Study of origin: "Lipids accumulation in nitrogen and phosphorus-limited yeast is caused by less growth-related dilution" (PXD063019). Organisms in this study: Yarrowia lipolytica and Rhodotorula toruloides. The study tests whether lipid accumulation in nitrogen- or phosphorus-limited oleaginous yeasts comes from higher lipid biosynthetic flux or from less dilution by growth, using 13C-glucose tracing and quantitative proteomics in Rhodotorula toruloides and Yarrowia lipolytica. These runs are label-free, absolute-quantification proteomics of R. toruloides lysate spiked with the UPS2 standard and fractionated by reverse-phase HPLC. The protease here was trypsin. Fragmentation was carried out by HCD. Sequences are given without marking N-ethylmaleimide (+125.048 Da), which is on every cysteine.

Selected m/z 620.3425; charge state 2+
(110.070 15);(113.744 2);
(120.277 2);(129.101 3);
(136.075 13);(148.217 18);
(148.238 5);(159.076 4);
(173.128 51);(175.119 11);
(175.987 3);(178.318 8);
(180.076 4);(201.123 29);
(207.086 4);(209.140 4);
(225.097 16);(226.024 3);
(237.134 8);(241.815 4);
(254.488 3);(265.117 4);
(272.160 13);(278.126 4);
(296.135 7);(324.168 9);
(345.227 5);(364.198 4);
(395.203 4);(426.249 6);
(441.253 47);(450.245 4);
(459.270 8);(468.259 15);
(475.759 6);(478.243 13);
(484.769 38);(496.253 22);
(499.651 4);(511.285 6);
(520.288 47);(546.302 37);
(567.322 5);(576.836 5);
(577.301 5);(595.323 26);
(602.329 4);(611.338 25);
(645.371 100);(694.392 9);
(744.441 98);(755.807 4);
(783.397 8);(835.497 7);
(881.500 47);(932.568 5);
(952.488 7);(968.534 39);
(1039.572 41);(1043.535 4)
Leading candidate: SLASHVVSNGLR, confident, 99%
Formula: C52H90N18O17; Theoretical neutral mass: 1238.6731 Da; Mass error: -2.2 ppm; Neutral mass: 1238.670 Da
Matched peaks:
| m/z | ion |
|---|---|
| 645.371 | y6 |
| 744.441 | y7 |
| 173.128 | a2 |
| 441.253 | y8^2 |
| 520.288 | y10^2 |
| 881.500 | y8 |
| 1039.572 | y10 |
| 968.534 | y9 |
| 484.769 | y9^2 |
| 546.302 | y5 |
| 201.123 | b2 |
| 595.323 | b6 |
| 611.338 | precursor-H2O^2 |
| 496.253 | b5 |
| 225.097 | int SH |
| 110.070 | H immonium |
| 468.259 | a5 |
| 478.243 | b5-H2O |
| 272.160 | b3 |
| 175.119 | y1 |
| 694.392 | b7 |
| 324.168 | int SHV |
| 237.134 | int HV |
| 459.270 | y4 |
| 296.135 | int ASH |
| 952.488 | b10 |
| 511.285 | y10-H2O^2 |
| 475.759 | y9-H2O^2 |
| 345.227 | y3 |
| 576.836 | y11^2 |
| 159.076 | int AS |
| 395.203 | int ASHV |
| 209.140 | int HV-CO |
| 278.126 | int ASH-H2O |